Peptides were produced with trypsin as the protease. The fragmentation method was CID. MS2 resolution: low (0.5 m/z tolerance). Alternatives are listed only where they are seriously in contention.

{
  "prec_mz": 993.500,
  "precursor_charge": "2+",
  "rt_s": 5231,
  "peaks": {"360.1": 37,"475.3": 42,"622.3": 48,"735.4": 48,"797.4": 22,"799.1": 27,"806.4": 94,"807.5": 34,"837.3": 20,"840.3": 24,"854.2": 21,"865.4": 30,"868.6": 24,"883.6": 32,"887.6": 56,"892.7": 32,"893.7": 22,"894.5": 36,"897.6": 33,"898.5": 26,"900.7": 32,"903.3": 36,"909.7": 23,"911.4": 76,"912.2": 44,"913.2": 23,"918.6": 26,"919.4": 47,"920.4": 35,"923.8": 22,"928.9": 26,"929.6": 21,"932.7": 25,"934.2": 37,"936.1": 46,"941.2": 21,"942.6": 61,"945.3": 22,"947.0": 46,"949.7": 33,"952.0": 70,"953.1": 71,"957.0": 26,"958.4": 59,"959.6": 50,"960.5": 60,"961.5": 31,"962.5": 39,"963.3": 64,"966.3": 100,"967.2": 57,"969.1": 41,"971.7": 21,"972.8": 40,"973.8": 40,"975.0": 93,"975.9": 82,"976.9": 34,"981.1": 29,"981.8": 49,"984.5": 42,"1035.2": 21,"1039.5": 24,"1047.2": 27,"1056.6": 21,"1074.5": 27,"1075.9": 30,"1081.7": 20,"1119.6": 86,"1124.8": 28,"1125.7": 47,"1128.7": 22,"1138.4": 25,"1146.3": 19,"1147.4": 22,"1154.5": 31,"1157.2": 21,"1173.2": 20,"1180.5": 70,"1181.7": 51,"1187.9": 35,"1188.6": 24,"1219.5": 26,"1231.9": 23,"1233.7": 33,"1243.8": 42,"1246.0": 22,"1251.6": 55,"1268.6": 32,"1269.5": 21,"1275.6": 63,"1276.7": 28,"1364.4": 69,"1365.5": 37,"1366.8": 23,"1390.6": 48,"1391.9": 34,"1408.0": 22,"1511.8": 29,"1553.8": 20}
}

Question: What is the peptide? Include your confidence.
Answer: VGLYYDGVEALALFDGQR, very strong

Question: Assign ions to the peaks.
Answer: 360.1 [y3]; 475.3 [y4]; 622.3 [y5]; 735.4 [y6]; 806.4 [y7]; 807.5 [y7 isotope]; 919.4 [y8]; 920.4 [y8 isotope]; 984.5 [precursor-H2O++]; 1039.5 [a10]; 1119.6 [y10]; 1180.5 [b11]; 1251.6 [b12]; 1275.6 [y12]; 1276.7 [y12 isotope]; 1390.6 [y13]; 1511.8 [b14]; 1553.8 [y14]

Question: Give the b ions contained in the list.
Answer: b11, b12 and b14.

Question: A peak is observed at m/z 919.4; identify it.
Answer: The peak at m/z 919.4 comes from y8, that is, the last 8 residues (LALFDGQR), charge 1+.